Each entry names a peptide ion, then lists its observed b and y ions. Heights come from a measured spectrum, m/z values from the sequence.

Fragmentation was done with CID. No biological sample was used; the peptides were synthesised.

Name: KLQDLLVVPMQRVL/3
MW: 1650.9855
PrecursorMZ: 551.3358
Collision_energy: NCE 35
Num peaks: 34
194.139 1 y3^2
231.170 1 y2
242.186 1 b2
243.140 1 b4^2
258.169 1 y4^2
299.682 1 b5^2
356.224 2 b6^2
370.245 1 b3
372.215 100 y6^2
387.271 2 y3
405.758 24 b7^2
421.749 23 y7^2
455.292 50 b8^2
471.284 4 y8^2
485.272 8 b4
503.818 3 b9^2
515.330 5 y4
527.826 2 y9^2
569.339 3 b10^2
584.368 2 y10^2
598.356 2 b5
633.368 4 b11^2
641.881 1 y11^2
646.370 4 y5
711.419 15 b12^2
711.440 15 b6
743.423 80 y6
760.953 71 b13^2
810.508 41 b7
842.492 4 y7
909.577 46 b8
941.560 1 y8
1054.644 1 y9
1137.670 1 b10

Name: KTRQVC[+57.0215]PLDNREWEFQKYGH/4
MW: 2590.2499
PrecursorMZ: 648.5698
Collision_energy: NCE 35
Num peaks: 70
193.629 1 b3^2
205.131 1 b5^3
211.443 1 y5^3
213.098 3 y2
230.150 1 b2
252.632 2 y4^2
303.480 1 y7^3
307.193 4 b5^2
316.661 1 y5^2
328.520 3 b8^3
365.507 2 y8^3
376.162 7 y3
386.251 3 b3
387.208 14 b6^2
390.195 7 y6^2
408.521 1 y9^3
435.734 4 b7^2
454.717 1 y7^2
456.910 4 b11^3
460.555 2 y10^3
492.276 6 b8^2
498.569 17 y11^3
499.925 4 b12^3
504.257 9 y4
514.310 3 b4
536.911 5 y12^3
547.756 3 y8^2
549.790 25 b9^2
561.951 2 b13^3
574.606 5 y13^3
604.965 15 b14^3
606.811 21 b10^2
606.957 21 y14^3
612.278 10 y9^2
613.378 10 b5
632.315 13 y5
660.300 5 y15^3
684.862 2 b11^2
690.328 3 y10^2
693.323 1 y16^3
696.674 4 b16^3
739.372 4 b17^3
747.350 49 y11^2
749.383 6 b12^2
773.409 4 b6
779.383 12 y6
788.043 19 y18^3
793.727 13 b18^3
804.863 30 y12^2
812.734 20 b19^3
821.726 53 y19^3
842.423 4 b13^2
861.405 10 y13^2
870.461 2 b7
908.426 23 y7
909.932 100 y14^2
980.478 8 b15^2
983.545 1 b8
989.947 6 y15^2
1039.481 1 y16^2
1044.508 13 b16^2
1094.505 1 y8
1098.572 5 b9
1108.555 1 b17^2
1181.561 1 y18^2
1223.548 1 y9
1379.649 1 y10
1493.692 1 y11
1608.719 1 y12
1683.838 1 b13

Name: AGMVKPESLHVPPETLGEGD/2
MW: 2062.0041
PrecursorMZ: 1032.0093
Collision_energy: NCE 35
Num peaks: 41
320.109 1 y3
359.175 2 b4
377.130 1 y4
487.270 1 b5
490.214 1 y5
575.308 1 b11^2
584.323 1 b6
591.262 1 y6
632.314 1 y12^2
672.361 1 b13^2
713.365 2 b7
720.305 1 y7
736.882 1 b14^2
740.352 1 y14^2
787.406 1 b15^2
800.397 1 b8
817.357 2 y8
843.948 4 b16^2
852.926 4 y16^2
902.460 1 y17^2
913.481 4 b9
914.410 100 y9
936.980 10 b18^2
965.491 2 b19^2
996.491 2 y19^2
1013.479 6 y10
1050.540 5 b10
1149.609 85 b11
1150.537 45 y11
1246.661 2 b12
1263.622 1 y12
1343.714 1 b13
1350.654 3 y13
1472.757 3 b14
1479.696 1 y14
1573.804 1 b15
1576.749 18 y15
1686.888 1 b16
1704.844 2 y16
1803.912 1 y17
1991.974 1 y19

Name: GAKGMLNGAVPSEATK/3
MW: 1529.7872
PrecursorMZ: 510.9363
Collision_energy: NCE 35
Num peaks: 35
147.113 1 y1
223.115 1 b5^2
248.160 1 y2
257.161 1 b3
268.140 1 y5^2
314.182 1 b4
316.666 29 y6^2
319.198 1 y3
336.679 1 b7^2
365.189 3 b8^2
366.200 10 y7^2
400.708 14 b9^2
401.719 2 y8^2
430.230 3 y9^2
445.223 1 b5
448.240 2 y4
450.242 86 b10^2
487.251 5 y10^2
498.768 10 b11^2
535.272 2 y5
542.284 1 b12^2
558.307 3 b6
609.313 1 y12^2
632.325 100 y6
637.824 1 y13^2
642.324 3 b14^2
672.350 6 b7
692.848 3 b15^2
729.371 1 b8
731.393 8 y7
737.390 5 y15^2
800.408 7 b9
802.430 1 y8
859.452 1 y9
899.477 7 b10